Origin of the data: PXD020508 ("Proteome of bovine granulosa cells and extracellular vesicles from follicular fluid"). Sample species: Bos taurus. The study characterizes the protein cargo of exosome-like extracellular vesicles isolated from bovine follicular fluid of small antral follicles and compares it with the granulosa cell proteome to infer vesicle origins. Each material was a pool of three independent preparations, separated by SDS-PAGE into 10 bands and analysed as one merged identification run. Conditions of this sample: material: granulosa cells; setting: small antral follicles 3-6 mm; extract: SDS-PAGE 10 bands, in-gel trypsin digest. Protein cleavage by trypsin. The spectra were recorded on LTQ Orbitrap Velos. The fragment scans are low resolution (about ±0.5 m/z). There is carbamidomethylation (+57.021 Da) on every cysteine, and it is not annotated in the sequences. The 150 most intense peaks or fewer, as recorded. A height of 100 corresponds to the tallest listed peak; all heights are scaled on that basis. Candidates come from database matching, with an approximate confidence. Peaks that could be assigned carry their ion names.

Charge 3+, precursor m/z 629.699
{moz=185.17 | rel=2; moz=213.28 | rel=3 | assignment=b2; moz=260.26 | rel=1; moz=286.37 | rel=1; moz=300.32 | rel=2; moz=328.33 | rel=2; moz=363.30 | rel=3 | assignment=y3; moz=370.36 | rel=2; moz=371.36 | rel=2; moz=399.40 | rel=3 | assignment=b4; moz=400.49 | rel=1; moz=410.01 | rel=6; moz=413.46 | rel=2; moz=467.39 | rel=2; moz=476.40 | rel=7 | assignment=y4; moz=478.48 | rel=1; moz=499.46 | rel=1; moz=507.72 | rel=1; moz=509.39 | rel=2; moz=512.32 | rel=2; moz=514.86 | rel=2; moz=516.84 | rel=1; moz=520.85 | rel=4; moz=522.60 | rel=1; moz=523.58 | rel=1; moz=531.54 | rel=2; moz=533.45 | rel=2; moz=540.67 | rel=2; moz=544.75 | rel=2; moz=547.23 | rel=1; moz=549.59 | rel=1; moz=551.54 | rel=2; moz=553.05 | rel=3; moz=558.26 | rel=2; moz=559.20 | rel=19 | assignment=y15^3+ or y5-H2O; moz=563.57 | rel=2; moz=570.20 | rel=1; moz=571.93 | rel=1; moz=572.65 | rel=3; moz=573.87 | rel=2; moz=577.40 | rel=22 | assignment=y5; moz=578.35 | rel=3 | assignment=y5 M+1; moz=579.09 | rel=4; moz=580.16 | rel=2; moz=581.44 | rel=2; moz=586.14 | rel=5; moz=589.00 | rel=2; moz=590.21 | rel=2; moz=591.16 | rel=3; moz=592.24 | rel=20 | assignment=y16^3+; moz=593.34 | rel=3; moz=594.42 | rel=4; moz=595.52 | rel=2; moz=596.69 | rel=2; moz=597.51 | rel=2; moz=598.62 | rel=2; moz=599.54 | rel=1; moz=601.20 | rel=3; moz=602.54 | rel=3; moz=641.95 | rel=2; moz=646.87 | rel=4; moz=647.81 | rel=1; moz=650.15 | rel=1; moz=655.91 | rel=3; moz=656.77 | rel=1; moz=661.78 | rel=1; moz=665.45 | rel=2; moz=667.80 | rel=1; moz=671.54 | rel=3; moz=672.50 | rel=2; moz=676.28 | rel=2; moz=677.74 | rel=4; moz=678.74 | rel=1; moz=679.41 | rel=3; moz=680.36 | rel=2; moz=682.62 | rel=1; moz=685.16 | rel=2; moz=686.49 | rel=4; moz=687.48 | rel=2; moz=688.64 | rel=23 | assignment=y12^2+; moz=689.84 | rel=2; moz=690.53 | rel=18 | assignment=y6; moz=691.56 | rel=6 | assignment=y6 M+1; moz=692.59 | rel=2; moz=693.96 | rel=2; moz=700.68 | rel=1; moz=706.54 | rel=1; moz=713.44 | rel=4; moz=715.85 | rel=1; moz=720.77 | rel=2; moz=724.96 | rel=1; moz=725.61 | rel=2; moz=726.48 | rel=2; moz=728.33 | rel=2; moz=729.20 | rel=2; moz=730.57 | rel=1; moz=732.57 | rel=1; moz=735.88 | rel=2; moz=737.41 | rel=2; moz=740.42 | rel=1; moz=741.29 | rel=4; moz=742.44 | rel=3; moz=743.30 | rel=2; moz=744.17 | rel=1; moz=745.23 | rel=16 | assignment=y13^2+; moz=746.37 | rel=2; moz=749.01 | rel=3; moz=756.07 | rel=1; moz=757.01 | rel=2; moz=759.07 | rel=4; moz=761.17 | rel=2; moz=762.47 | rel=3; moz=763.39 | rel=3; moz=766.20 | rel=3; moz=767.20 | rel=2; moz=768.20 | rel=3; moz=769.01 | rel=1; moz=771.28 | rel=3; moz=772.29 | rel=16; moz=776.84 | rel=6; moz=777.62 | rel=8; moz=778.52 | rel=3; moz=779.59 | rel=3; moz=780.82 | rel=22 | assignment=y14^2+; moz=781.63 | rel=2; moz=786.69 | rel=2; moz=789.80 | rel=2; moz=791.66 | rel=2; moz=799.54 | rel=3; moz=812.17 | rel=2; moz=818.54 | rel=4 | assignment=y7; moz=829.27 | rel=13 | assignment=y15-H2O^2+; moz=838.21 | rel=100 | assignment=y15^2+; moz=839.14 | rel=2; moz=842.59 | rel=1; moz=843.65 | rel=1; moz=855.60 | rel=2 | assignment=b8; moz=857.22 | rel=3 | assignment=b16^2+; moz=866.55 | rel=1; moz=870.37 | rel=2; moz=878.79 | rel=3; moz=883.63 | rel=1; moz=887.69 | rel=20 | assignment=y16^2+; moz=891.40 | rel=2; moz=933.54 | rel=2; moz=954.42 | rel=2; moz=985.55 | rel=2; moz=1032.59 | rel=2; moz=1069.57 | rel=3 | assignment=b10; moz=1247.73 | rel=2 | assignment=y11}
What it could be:
1. IVDALKSQVDKLTLTSR: 99%
Chemical formula: C82H147N23O27
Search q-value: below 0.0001
Neutral mass: 1886.075 Da
Order not fixed by the main ion series: S7-Q8, V9-D10, T15-S16